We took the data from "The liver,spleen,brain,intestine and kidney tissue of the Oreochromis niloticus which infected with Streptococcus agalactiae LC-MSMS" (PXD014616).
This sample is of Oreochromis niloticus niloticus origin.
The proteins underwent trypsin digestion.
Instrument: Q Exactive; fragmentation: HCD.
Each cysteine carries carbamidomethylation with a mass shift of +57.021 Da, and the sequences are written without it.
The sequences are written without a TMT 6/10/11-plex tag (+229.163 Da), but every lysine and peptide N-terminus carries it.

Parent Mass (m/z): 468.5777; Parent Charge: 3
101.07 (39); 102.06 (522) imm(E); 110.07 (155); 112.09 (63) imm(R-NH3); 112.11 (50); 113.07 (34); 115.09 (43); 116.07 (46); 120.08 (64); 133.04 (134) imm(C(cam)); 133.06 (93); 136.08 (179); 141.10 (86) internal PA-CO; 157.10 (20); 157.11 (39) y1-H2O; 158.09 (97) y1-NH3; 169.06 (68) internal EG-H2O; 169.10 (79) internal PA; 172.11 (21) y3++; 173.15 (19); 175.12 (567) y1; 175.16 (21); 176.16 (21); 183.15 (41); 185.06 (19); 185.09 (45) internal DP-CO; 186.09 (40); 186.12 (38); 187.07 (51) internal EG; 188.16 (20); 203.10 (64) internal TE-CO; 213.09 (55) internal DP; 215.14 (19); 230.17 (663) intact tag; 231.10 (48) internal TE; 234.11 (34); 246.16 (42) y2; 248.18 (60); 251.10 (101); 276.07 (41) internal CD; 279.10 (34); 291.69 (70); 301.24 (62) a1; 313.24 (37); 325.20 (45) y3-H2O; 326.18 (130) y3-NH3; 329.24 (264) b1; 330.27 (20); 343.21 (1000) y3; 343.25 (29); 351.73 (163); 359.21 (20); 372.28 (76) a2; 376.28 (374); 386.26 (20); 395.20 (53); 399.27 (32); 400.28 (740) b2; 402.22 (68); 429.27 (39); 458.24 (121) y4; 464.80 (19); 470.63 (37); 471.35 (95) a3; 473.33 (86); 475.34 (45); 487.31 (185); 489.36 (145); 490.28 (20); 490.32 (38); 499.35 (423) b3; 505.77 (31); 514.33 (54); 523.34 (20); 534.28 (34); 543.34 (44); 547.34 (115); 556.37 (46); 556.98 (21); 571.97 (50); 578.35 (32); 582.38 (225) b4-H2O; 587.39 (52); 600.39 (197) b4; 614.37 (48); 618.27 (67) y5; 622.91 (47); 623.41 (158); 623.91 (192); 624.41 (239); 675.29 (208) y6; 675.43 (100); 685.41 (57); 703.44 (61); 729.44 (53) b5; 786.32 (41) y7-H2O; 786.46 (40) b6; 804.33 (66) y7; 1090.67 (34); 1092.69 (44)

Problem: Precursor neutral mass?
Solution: Subtract 1.00728 from the m/z and multiply the result by 3: 1402.711 Da.

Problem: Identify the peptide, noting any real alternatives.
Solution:
1. VAVTEGCDPAR (99%)

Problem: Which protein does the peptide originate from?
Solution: Filamin A (flna, I3KN85), residues 1256 to 1266.

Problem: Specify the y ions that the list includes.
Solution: y1, y2, y3, y4, y5, y6 and y7.

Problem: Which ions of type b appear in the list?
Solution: b1, b2, b3, b4, b5 and b6.